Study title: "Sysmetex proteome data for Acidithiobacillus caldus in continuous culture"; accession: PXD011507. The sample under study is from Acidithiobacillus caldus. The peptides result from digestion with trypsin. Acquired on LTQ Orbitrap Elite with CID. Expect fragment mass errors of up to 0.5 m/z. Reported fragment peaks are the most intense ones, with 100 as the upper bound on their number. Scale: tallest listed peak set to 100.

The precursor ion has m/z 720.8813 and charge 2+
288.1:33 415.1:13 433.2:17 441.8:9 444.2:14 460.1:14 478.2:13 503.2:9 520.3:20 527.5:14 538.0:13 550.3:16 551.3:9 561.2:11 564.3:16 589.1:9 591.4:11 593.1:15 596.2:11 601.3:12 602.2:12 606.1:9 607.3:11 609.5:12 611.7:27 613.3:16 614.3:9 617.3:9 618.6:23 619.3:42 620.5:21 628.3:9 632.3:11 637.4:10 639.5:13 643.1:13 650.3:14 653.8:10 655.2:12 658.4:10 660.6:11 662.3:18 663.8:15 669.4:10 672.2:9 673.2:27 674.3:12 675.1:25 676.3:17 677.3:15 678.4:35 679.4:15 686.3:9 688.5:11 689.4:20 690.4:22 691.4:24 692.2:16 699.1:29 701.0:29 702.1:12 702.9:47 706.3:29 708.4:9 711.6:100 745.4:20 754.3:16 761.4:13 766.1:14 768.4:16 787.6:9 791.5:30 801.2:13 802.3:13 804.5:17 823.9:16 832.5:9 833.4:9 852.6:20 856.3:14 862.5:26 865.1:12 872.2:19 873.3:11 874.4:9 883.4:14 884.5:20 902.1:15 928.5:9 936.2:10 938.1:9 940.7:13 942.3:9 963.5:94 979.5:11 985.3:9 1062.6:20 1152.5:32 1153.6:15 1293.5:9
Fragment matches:
288.1  y2
550.3  y4
678.4  y5
791.5  y6
862.5  y7
963.5  y8
1062.6  y9
639.5  y12^2
478.2  b5
650.3  b7
460.1  b5-H2O
561.2  b6-H2O
632.3  b7-H2O
745.4  b8-H2O
711.6  parent-H2O^2
679.4  y5 M+1
Leading candidate: YGSAVTALQDFIR, near certain, 99%
Formula: C65H101N17O20 | Calculated mass: 1439.7409 Da | Precursor error: +5.0 ppm | Intensity explained: 27% | Taxon: Acidithiobacillus caldus